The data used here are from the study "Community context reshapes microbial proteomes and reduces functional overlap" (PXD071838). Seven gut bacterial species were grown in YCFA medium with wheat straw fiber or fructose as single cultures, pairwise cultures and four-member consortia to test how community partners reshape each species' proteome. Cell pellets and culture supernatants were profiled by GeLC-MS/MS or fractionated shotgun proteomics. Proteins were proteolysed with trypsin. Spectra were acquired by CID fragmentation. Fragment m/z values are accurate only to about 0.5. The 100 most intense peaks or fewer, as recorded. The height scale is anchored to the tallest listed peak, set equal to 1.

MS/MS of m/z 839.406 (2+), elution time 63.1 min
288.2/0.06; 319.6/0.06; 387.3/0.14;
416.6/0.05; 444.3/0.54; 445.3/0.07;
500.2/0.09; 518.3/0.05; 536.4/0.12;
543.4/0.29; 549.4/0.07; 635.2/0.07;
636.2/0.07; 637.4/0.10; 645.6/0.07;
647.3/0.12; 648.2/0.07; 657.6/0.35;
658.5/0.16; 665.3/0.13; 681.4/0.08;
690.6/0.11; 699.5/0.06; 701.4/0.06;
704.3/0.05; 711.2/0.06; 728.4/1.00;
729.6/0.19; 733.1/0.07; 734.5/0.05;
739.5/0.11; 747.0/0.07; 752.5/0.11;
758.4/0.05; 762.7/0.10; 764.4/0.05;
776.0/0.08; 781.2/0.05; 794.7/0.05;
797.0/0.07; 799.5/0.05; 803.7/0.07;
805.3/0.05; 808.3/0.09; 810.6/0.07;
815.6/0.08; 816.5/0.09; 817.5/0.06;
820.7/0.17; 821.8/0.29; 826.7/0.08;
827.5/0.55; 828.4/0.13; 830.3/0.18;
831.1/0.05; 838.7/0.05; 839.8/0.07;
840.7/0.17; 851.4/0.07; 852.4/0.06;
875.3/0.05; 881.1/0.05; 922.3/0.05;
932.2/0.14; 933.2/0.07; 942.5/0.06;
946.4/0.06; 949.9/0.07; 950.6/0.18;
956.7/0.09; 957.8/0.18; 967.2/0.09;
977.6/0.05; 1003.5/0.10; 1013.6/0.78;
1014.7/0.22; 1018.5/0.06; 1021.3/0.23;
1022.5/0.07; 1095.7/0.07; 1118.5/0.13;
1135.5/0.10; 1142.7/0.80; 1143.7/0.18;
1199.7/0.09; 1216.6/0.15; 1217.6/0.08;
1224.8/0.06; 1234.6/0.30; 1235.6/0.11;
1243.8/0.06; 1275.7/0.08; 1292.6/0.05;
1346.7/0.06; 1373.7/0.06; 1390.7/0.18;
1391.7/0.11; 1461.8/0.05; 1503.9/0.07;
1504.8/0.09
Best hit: TDDGFEGEVANVGVLR, very strong, 99%
Mods: none
Formula: C71H112N20O27
Theoretical neutral mass: 1676.8006 Da
Bonds covered: 12 of 15
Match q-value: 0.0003
Source protein: Cell fate regulator YaaT, PSP1 superfamily (Controls sporulation, competence, biofilm development) (SAMN02745229_02939, A0A1M6AE41)
Residues: 228-243
Taxon: Butyrivibrio fibrisolvens
Order not fixed by the main ion series: T1-D2, G4-F5, L15-R16
Assignments: [(728.4, "y7"), (1142.7, "y11"), (1013.6, "y10"), (827.5, "y8"), (444.3, "y4"), (657.6, "y6"), (1234.6, "b12"), (543.4, "y5"), (1021.3, "b10"), (1014.7, "y10 isotope"), (729.6, "y7 isotope"), (1143.7, "y11 isotope"), (830.3, "p-H2O 2+"), (1390.7, "b14"), (658.5, "y6 isotope"), (1216.6, "b12-H2O"), (387.3, "y3"), (665.3, "b6"), (828.4, "y8 isotope"), (1118.5, "b11-NH3"), (536.4, "b5"), (647.3, "b6-H2O"), (1391.7, "b14 isotope"), (1235.6, "b12 isotope"), (1135.5, "b11"), (1003.5, "b10-H2O"), (956.7, "y9"), (810.6, "y8-NH3"), (445.3, "y4 isotope"), (1022.5, "b10 isotope"), (851.4, "b8"), (288.2, "y2"), (1346.7, "y13"), (518.3, "b5-H2O"), (1461.8, "y14"), (704.3, "b7-H2O")]